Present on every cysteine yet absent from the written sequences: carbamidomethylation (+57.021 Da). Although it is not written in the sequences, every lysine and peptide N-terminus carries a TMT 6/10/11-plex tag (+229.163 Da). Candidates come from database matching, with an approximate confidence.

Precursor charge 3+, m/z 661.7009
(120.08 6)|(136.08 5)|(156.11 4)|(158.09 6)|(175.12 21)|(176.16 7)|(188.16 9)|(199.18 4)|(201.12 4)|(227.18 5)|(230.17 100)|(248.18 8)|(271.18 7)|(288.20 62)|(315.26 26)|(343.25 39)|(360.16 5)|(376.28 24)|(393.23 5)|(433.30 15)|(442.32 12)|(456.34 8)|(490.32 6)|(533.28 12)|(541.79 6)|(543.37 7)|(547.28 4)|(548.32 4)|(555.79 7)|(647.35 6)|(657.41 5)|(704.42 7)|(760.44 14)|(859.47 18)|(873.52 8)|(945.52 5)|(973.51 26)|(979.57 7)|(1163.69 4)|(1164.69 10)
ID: IVTGGSDNHLILMDLR [almost certain, 99%]
Mods: only the fixed ones; Molecular formula: C83[13C]4H148N23[15N]O26S; Share of listed intensity explained: 73%; Bonds covered: 11 of 15; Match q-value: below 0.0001; Species: Mus musculus; Observed mass: 1982.081 Da; Order not shown by the fragments: S6-D7, L12-D14
Explained peaks:
y1 175.12
y2 288.20
y5 647.35
y6 760.44
y7 873.52
b1 343.25
b2 442.32
b3 543.37
b5 657.41
b7 859.47
b8 973.51
b9++ 555.79
y1-NH3 158.09
y2-NH3 271.18
b9-NH3++ 547.28
a1 315.26
a8 945.52
LI-CO internal 199.18
VT internal 201.12
LI internal 227.18
LMD internal 360.16
intact tag 230.17

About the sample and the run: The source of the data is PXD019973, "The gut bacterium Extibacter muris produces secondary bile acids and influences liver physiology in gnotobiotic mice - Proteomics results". Sampled organism(s): Mus musculus. Proteolytic enzyme: trypsin. Instrument | Q Exactive HF.